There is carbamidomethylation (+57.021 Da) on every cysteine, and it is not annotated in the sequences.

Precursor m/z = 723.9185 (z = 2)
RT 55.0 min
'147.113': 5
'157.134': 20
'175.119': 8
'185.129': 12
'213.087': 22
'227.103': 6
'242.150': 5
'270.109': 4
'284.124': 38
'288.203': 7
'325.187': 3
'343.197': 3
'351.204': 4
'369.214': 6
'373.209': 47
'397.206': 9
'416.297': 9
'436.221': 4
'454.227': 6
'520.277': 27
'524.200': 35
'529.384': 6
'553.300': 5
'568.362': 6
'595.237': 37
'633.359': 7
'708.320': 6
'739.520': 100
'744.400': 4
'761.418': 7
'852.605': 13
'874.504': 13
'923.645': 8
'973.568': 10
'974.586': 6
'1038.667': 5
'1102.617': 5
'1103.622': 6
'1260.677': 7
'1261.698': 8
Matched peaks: internal-AL-CO 157.134, y1 175.119, internal-AL 185.129, a2 213.087, a3 284.124, y2 288.203, internal-PDAL 397.206, y3 416.297, b5 524.200, y4 529.384, y10^2 568.362, b6 595.237, b7 708.320, y6 739.520, y7 852.605, y8 923.645, y9 1038.667
Top hit: [-17.0265]-QEAPDALPLLKIR (confident)
Calculated mass: 1445.8242 Da
Precursor mass error: -1.2 ppm
Backbone bonds with an ion: 9 of 12
Species: Homo sapiens
Measured neutral mass: 1445.822 Da
Residues the ladder does not order: Q1-A3, P8-L9

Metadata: Organism of origin: Homo sapiens. The digestion used trypsin. Precursor fragmentation: HCD.